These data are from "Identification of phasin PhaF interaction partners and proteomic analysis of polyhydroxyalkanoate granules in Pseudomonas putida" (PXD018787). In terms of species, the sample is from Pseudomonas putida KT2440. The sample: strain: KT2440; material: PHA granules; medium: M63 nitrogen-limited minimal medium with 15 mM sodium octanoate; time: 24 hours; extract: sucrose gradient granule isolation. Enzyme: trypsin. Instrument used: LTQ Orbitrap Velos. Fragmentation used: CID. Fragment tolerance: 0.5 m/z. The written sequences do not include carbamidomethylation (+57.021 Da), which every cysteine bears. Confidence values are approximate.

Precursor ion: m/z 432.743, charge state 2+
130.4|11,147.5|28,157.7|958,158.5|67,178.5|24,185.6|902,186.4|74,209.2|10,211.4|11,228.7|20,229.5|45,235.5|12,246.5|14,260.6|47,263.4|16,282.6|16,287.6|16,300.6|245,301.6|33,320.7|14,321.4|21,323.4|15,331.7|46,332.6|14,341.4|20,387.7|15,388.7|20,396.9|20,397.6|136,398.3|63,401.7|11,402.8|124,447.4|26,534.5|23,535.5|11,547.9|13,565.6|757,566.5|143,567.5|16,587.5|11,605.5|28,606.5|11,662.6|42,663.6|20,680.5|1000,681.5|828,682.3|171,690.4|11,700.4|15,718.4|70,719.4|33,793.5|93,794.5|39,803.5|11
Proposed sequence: ALDFSALK
Confidence in the match: 0.99
Competing matches: n/a
Modifications: none; Organism: Pseudomonas putida; Residues whose order the peaks leave open: none
Identified fragments: 680.5 (y6) | 185.6 (b2) | 565.6 (y5) | 300.6 (b3) | 566.5 (y5 M+1) | 397.6 (y7²⁺) | 793.5 (y7) | 260.6 (y2) | 331.7 (y3) | 662.6 (y6-H2O) | 794.5 (y7 M+1) | 605.5 (b6) | 147.5 (y1) | 447.4 (b4) | 534.5 (b5) | 606.5 (b6 M+1) | 535.5 (b5 M+1)